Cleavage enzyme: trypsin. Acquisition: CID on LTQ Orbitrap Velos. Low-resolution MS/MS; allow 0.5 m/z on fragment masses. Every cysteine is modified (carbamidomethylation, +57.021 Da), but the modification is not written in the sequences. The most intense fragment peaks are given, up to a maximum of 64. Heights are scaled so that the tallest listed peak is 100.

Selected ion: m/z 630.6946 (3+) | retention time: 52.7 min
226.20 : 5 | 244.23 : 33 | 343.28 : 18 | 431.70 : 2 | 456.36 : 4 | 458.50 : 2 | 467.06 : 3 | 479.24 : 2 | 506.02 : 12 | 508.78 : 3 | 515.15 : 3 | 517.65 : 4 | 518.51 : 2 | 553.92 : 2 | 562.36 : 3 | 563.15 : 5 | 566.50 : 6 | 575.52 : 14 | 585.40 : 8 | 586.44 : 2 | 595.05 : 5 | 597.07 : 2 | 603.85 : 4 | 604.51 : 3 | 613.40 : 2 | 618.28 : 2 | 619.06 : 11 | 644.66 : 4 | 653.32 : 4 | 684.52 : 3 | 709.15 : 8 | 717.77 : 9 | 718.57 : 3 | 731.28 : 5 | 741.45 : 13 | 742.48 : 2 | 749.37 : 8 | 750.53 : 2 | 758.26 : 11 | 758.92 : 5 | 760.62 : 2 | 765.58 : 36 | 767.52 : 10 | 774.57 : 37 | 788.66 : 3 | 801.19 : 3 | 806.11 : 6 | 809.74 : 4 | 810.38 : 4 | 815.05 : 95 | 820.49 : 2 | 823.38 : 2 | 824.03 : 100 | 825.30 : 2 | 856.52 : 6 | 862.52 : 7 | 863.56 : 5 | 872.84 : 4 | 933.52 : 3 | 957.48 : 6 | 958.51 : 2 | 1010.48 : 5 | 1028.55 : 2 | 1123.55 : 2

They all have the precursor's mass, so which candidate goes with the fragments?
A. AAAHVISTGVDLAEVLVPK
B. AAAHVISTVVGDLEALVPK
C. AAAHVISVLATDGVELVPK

C = AAAHVISVLATDGVELVPK. Matched b and y ions by option: 10 for A, 9 for B and 25 for C.

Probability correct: 99%
Explained peaks: y(2) at 244.23 | y(3) at 343.28 | b(9)^2 at 431.70 | y(4) at 456.36 | y(9)^2 at 479.24 | y(10)-H2O^2 at 506.02 | b(11)-H2O^2 at 508.78 | y(11)-H2O^2 at 562.36 | b(12)^2 at 575.52 | y(5) at 585.40 | y(5) iso1 at 586.44 | b(13)^2 at 603.85 | b(14)^2 at 653.32 | y(6) at 684.52 | b(15)-H2O^2 at 709.15 | b(15)^2 at 717.77 | y(7) at 741.45 | y(7) iso1 at 742.48 | b(8) at 749.37 | b(8) iso1 at 750.53 | b(16)-H2O^2 at 765.58 | b(16)^2 at 774.57 | b(17)-H2O^2 at 815.05 | b(17)^2 at 824.03 | y(8) at 856.52 | b(9) at 862.52 | b(10) at 933.52 | y(9) at 957.48 | y(9) iso1 at 958.51 | y(10) at 1028.55